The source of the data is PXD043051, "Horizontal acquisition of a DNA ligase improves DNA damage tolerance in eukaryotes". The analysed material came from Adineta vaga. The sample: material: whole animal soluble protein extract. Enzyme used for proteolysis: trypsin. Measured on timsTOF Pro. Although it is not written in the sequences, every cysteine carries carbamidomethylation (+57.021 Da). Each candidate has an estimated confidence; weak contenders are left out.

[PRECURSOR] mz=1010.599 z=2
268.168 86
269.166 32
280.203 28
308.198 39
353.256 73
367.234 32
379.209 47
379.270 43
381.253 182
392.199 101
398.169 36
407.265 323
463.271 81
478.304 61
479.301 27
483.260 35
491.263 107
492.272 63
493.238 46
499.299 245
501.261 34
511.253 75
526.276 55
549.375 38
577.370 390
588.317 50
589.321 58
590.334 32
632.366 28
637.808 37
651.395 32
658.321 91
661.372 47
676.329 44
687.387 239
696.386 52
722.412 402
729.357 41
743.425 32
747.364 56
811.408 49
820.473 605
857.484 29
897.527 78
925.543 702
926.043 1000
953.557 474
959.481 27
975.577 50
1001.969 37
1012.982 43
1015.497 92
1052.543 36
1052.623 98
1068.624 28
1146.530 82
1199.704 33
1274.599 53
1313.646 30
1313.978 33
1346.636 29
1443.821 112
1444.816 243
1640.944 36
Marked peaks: 926.04 y16++ M+1; 925.54 y16++; 820.47 y14++; 953.56 y8+; 722.41 y12++; 577.37 b6+; 407.27 VPIP internal; 499.30 y4+; 687.39 PVPFFV internal; 381.25 b4+; 1443.82 y12+; 491.26 VPFF internal; 392.20 PFF internal; 1052.62 y9+; 268.17 b3+; 353.26 a4+; 478.30 b5+; 588.32 PVPFF internal; 308.20 PIP internal; 549.38 a6+; 1199.70 y10+; 743.43 y6+; 651.40 PIMIPV internal
Sequences that fit:
* AVPIPVPFFVPIMIPVQR (99%)
Molecular formula: C100H158N22O20S | Bonds covered: 10 of 17 | Neutral mass: 2019.183 Da
Likely co-fragmented peptide: EQASLFAQMGFDGLFFGR (2+), giving 379.21 y3+; 526.28 y4+; 676.33 b6+; 696.39 y6+; 747.36 b7+; 811.41 y7+; 1015.50 y9+; 1274.60 y11+